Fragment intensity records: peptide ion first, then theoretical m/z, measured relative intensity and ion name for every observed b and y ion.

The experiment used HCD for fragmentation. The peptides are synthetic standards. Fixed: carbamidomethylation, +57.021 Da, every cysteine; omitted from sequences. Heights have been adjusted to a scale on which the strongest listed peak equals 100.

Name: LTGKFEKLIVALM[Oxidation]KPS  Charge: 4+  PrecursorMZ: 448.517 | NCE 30
106.050	8	y1+
203.103	45	y2+
215.139	39	b2+
239.620	4	y4++
296.162	30	y5++
331.198	48	y3+
331.681	9	y6++
381.215	6	y7++
400.255	4	b4+
402.734	14	b7++
437.757	2	y8++
459.276	31	b8++
478.233	100	y4+
515.818	19	b9++
526.309	6	y14+++
547.324	4	b5+
559.992	15	y15+++
565.353	7	b10++
591.317	55	y5+
600.871	11	b11++
657.413	2	b12++
662.354	54	y6+
676.366	8	b6+
696.402	4	y12++
761.423	17	y7+
804.461	18	b7+
874.507	4	y8+
917.545	15	b8+
987.591	5	y9+

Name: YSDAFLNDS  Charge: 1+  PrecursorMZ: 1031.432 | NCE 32
221.077	6	y2+
251.103	18	b2+
335.120	20	y3+
366.130	100	b3+
437.167	74	b4+
448.204	11	y4+
584.235	35	b5+
595.272	6	y5+
697.319	11	b6+
811.362	3	b7+
926.389	3	b8+

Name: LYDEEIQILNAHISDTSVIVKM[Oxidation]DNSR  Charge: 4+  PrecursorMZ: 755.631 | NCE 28
175.119	39	y1+
277.155	95	b2+
376.194	27	y3+
383.679	18	y6++
392.182	63	b3+
489.755	26	y8++
521.224	16	b4+
539.290	21	y9++
573.289	39	y15+++
633.330	31	y11++
634.983	19	y17+++
638.256	40	y5+
650.267	42	b5+
672.677	50	y18+++
710.372	59	y19+++
734.359	76	y13++
753.058	41	y20+++
763.351	17	b6+
766.351	51	y6+
790.753	66	y21+++
790.901	21	y14++
833.767	20	y22+++
859.431	52	y15++
865.420	67	y7+
891.409	18	b7+
894.949	49	y16++
915.124	77	y24+++
951.971	48	y17++
969.478	27	y25+++
978.504	36	y8+
1004.494	22	b8+
1008.513	100	y18++
1065.055	56	y19++
1129.084	69	y20++
1467.711	19	y13+

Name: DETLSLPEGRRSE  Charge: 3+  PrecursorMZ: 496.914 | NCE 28
148.060	1	y1+
235.092	1	y2+
245.077	24	b2+
302.662	4	y5++
346.124	9	b3+
367.183	1	y6++
391.194	1	y3+
415.709	11	y7++
459.209	1	b4+
472.251	9	y8++
515.767	80	y9++
546.241	1	b5+
572.309	47	y10++
622.833	100	y11++
627.826	1	b11++
687.355	1	y12++
830.411	1	y7+
1030.528	1	y9+

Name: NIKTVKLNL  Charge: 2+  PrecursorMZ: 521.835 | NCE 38
132.102	37	y1+
228.134	97	b2+
246.145	62	y2+
342.724	7	b6++
356.229	31	b3+
359.229	14	y3+
399.266	19	b7++
408.271	41	y7++
456.287	9	b8++
457.277	31	b4+
487.324	100	y4+
556.345	56	b5+
586.392	36	y5+
684.440	42	b6+
687.440	69	y6+
797.524	27	b7+
815.535	95	y7+
928.619	3	y8+

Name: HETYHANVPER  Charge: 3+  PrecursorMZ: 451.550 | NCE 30
175.119	33	y1+
267.109	19	b2+
304.162	4	y2+
334.643	100	b5++
370.162	25	b6++
401.214	77	y3+
411.714	22	y7++
427.183	58	b7++
476.717	12	b8++
500.283	26	y4+
531.220	41	b4+
543.770	7	y9++
608.291	19	y10++
614.326	68	y5+
668.279	6	b5+
685.363	55	y6+
822.422	5	y7+

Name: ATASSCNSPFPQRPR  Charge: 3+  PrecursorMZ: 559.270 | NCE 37
173.092	28	b2+
175.119	18	y1+
272.172	15	y2+
327.196	9	y5++
449.256	20	y7++
492.772	14	y8++
549.794	23	y9++
629.809	31	y10++
653.384	11	y5+
673.325	45	y11++
716.841	91	y12++
752.360	100	y13++
802.884	11	y14++
897.505	6	y7+
1098.580	3	y9+